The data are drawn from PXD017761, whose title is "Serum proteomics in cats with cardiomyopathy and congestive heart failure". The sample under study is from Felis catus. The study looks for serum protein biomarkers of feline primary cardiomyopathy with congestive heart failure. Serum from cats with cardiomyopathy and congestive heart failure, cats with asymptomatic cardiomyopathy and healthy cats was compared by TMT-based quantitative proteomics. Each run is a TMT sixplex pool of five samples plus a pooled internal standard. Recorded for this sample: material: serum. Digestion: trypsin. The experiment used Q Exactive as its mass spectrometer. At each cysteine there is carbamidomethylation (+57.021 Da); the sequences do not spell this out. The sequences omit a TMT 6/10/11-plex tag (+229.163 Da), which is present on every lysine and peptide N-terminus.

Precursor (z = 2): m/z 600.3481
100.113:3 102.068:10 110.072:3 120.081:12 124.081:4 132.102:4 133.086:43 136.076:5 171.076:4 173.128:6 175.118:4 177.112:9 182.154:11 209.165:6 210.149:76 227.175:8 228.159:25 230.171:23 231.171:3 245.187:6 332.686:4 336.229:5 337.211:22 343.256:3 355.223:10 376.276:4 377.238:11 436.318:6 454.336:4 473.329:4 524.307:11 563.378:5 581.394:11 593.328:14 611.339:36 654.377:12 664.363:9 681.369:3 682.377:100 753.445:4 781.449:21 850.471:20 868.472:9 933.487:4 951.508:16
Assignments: 132.102 y1, 231.171 y2, 377.238 b1, 524.307 b2, 611.339 b3, 682.377 b4, 781.449 b5, 868.472 b6, 593.328 b3-H2O, 664.363 b4-H2O, 850.471 b6-H2O, 951.508 b7-H2O, 654.377 a4, 753.445 a5, 120.081 immonium F, 230.171 tag ion
Sequence: FFSAVSTVL
Est. probability: 0.99
PTMs: only the fixed ones | Molecular formula: C55[13C]4H91N10[15N]O15 | Mass error: +1.3 ppm | Intensity explained: 50% | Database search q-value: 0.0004 | Specificity: one end was not made by the enzyme